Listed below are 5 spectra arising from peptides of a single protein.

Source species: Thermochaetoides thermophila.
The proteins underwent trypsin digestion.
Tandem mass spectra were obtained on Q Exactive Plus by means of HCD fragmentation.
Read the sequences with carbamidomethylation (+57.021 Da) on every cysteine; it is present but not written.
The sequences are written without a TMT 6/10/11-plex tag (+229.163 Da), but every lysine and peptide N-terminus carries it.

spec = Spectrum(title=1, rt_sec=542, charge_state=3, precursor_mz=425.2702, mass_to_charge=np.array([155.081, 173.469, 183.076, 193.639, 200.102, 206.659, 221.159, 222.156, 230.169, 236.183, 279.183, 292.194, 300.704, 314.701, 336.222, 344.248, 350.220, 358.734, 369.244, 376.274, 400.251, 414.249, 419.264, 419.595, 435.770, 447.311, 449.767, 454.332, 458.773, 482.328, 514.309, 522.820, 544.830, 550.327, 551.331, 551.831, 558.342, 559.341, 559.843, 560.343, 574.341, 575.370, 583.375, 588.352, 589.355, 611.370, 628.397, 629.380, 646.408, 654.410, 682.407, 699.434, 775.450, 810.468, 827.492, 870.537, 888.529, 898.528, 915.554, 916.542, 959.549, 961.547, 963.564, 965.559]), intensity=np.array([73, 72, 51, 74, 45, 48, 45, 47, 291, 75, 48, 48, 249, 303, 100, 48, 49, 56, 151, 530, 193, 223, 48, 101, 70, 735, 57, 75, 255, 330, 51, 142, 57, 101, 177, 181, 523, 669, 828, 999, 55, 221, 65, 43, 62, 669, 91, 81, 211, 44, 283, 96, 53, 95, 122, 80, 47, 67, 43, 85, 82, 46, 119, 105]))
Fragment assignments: y1 +K at 376.27; y2 +A at 447.31; y3 +Q at 575.37; y4 +A at 646.41; y5 +E at 775.45; y6 +L at 888.53; b1^2+ +R at 193.64; b3 +LE at 628.40; b3^2+ at 314.70; b4 +A at 699.43; b4^2+ at 350.22; b5 +Q at 827.49; b5^2+ at 414.25; b6 +A at 898.53; b6^2+ at 449.77; y3-NH3 at 558.34; y4-NH3 at 629.38; b2-NH3 at 482.33; b3-NH3 at 611.37; b4-NH3 at 682.41; b5-NH3 at 810.47; a6 at 870.54; precursor-H2O^3+ at 419.26; precursor-NH3^3+ at 419.60; int. AQ at 200.10; intact tag at 230.17
Assignment: RLEAQAK (almost certain, 99%)

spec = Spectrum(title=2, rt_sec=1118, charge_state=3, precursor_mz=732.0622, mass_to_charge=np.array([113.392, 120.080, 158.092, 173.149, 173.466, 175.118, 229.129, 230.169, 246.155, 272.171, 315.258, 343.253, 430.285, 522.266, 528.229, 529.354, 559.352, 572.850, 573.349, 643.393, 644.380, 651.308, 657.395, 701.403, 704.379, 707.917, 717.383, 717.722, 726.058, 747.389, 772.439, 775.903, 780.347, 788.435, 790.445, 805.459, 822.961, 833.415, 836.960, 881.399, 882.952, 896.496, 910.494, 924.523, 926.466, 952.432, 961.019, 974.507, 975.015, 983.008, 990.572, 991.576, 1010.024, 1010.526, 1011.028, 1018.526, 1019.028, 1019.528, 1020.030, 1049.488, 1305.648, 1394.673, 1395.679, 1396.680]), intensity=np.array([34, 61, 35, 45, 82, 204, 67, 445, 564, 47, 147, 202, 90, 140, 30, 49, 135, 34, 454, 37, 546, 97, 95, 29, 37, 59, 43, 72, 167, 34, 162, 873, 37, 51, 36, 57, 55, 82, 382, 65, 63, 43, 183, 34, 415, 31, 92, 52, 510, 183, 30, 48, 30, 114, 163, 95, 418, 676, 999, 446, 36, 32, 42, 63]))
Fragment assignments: y1 +R at 175.12; y2 +A at 246.16; y4 +FE at 522.27; y5 +E at 651.31; y6 +E at 780.35; y7 +T at 881.40; y8 +A at 952.43; y9 +P at 1049.49; y11^2+ +SK at 747.39; y12^2+ +G at 775.90; y13^2+ +D at 833.42; y14^2+ +V at 882.95; y15^2+ +S at 926.47; b1 +I at 343.25; b2 +S at 430.29; b3 +V at 529.35; b4 +D at 644.38; b5 +G at 701.40; b6 +S at 788.44; b7^2+ +K at 573.35; b9^2+ +PA at 657.40; b10^2+ +T at 707.92; b11^2+ +E at 772.44; b12^2+ +E at 836.96; b13^2+ +F at 910.49; b14^2+ +E at 975.02; b15^2+ +A at 1010.53; y1-NH3 at 158.09; y2-NH3 at 229.13; a1 at 315.26; precursor-H2O^3+ at 726.06; int. PATEE at 528.23; imm. F at 120.08; intact tag at 230.17; b15^2+ iso1 at 1011.03
Assignment: ISVDGSKPATEEFEAR (almost certain, 99%)

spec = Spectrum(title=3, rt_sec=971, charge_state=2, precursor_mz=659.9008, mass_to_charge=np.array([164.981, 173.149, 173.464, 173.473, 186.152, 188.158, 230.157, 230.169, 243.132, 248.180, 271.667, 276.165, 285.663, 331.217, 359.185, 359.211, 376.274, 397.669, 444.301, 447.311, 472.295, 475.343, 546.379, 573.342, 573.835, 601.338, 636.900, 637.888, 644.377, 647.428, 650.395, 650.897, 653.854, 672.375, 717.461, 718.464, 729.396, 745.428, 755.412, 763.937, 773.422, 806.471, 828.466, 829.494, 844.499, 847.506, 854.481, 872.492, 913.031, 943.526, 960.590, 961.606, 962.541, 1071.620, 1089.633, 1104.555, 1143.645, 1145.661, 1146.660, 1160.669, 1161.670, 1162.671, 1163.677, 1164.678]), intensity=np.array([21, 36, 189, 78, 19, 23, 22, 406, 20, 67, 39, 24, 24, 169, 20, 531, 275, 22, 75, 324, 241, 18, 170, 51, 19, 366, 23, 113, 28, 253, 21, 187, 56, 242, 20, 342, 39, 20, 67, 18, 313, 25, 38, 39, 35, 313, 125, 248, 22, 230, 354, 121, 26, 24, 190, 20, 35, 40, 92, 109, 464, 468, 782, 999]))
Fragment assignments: y1 +K at 376.27; y2 +A at 447.31; y3 +V at 546.38; y4 +T at 647.43; y5 +A at 718.46; y6 +E at 847.51; y7 +I at 960.59; b1 +E at 359.21; b2 +I at 472.30; b3 +E at 601.34; b4 +A at 672.38; b5 +T at 773.42; b6 +V at 872.49; b7 +A at 943.53; y6-H2O at 829.49; b5-H2O at 755.41; b6-H2O at 854.48; a1 at 331.22; a2 at 444.30; a3 at 573.34; a4 at 644.38; a5 at 745.43; a6 at 844.50; precursor-H2O^2+ at 650.90; int. IE at 243.13; intact tag at 230.17
Assignment: EIEATVAK (almost certain, 99%)

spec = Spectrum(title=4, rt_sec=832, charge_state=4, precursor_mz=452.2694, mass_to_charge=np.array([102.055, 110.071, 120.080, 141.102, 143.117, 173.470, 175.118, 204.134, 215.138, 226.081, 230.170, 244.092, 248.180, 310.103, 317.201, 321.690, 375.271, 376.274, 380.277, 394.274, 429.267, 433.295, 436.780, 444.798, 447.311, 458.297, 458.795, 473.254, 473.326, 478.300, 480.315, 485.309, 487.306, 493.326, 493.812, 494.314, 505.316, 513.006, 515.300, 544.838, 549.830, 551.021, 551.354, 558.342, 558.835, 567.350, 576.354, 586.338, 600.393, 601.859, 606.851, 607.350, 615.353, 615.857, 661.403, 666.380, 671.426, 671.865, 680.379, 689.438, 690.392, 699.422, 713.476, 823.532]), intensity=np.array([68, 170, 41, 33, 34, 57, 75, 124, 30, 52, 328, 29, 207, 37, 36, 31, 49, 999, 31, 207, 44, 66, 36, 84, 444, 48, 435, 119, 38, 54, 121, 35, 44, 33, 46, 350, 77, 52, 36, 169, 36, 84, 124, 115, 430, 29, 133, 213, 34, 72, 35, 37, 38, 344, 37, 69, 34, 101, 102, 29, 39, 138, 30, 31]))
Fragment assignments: y1 +K at 376.27; y2 +A at 447.31; y3 +E at 576.35; y4 +N at 690.39; b1 +S at 317.20; b3^2+ +LK at 394.27; b4^2+ +E at 458.80; b5^2+ +A at 494.31; b6^2+ +E at 558.84; b7^2+ +N at 615.86; b8^2+ +E at 680.38; y3-H2O at 558.34; b5-H2O^2+ at 485.31; b6-H2O^2+ at 549.83; b7-H2O^2+ at 606.85; b8-NH3^2+ at 671.87; int. EN-H2O at 226.08; int. EN at 244.09; int. KE at 487.31; int. LKE at 600.39; int. LKEA at 671.43; imm. E at 102.06; intact tag at 230.17; b7-H2O^2+ iso1 at 607.35
Assignment: SLKEAENEAK (almost certain, 99%)

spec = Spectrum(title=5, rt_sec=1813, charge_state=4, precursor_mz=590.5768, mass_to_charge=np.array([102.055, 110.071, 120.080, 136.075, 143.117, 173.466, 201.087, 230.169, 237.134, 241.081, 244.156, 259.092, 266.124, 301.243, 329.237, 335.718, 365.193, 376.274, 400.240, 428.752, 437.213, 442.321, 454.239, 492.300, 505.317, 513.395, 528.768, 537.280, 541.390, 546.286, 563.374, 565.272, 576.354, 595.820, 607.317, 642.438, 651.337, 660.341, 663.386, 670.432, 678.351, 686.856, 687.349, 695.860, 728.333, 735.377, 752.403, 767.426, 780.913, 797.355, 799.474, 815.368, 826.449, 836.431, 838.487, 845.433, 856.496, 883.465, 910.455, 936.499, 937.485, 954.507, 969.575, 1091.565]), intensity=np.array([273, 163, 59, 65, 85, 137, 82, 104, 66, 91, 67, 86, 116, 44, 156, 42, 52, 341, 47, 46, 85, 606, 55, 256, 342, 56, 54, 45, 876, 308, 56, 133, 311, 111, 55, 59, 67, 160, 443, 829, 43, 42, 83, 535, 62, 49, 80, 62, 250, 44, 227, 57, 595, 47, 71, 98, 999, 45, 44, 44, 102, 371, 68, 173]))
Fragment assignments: y1 +K at 376.27; y2 +E at 505.32; y3 +A at 576.35; y4 +S at 663.39; y5 +Y at 826.45; y6 +Q at 954.51; y7 +H at 1091.57; y7^2+ at 546.29; y8^2+ +V at 595.82; y9^2+ +E at 660.34; y10^2+ +A at 695.86; y11^2+ +L at 752.40; y12^2+ +G at 780.91; y13^2+ +E at 845.43; b1 +V at 329.24; b2 +L at 442.32; b3 +V at 541.39; b4 +E at 670.43; b5 +E at 799.47; b6 +G at 856.50; b7 +L at 969.58; b12^2+ at 767.43; y2-H2O^2+ at 244.16; y6-H2O at 936.50; y6-NH3 at 937.49; y7-H2O^2+ at 537.28; y9-H2O^2+ at 651.34; y10-H2O^2+ at 686.86; y10-NH3^2+ at 687.35; y13-H2O^2+ at 836.43; b6-H2O at 838.49; b14-H2O^2+ at 883.47; a1 at 301.24; a3 at 513.40; a4 at 642.44; int. AE at 201.09; int. VH at 237.13; int. EE-H2O at 241.08; int. EE at 259.09; int. HQ at 266.12; int. VHQ at 365.19; int. AEVH at 437.21; imm. E at 102.06; imm. H at 110.07; imm. Y at 136.08; intact tag at 230.17
Assignment: VLVEEGLAEVHQYSAEK (almost certain, 99%)

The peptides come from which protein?
Probable endonuclease LCL3 (CTHT_0013430, G0S1F7, Chaetomium thermophilum).

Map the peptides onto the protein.
RLEAQAK (127-133), EIEATVAK (317-324), ISVDGSKPATEEFEAR (380-395), VLVEEGLAEVHQYSAEK (575-591), SLKEAENEAK (861-870).

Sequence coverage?
58 out of 885 residues (7%).